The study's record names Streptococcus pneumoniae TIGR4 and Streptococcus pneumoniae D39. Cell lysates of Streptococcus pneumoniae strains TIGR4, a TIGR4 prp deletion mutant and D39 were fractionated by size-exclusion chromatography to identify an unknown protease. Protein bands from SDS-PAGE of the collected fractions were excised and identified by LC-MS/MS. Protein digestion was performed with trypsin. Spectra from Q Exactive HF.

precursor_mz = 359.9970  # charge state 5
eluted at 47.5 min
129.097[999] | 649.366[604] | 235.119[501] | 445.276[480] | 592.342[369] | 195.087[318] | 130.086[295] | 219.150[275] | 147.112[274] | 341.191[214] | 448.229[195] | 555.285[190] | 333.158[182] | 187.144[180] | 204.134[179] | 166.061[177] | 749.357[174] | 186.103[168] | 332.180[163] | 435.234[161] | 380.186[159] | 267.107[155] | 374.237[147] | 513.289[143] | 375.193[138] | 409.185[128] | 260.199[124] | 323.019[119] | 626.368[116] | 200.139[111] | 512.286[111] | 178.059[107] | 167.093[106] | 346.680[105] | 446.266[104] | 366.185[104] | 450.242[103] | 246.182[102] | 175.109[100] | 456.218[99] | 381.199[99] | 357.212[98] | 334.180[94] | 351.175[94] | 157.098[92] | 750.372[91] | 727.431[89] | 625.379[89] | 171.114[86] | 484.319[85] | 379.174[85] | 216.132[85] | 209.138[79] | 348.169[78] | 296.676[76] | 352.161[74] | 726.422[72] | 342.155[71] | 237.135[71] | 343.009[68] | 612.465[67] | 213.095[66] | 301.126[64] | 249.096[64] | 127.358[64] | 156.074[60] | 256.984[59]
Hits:
1) SKPHVNIGTIGHVDHGK: confident
Mods: none | Theoretical neutral mass: 1794.9489 Da | Precursor mass error: -0.2 ppm | Intensity explained: 24% | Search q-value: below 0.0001 | Protein match: Elongation factor Tu (tuf, Q04N79) | Observed mass: 1794.949 Da | Order not shown by the fragments: S1-K2, V5-N6, I7-I10
Identified fragments: 130.09 is y1-17; 147.11 is y1; 157.10 is b3^2+; 204.13 is y2; 216.13 is b2; 332.18 is b6^2+; 341.19 is y3; 346.68 is y6^2+; 351.18 is HVN internal; 352.16 is HVD internal; 366.19 is y7-18^2+; 375.19 is y7^2+; 448.23 is PHVN internal; 450.24 is b4; 456.22 is y4; 555.29 is y5; 749.36 is y7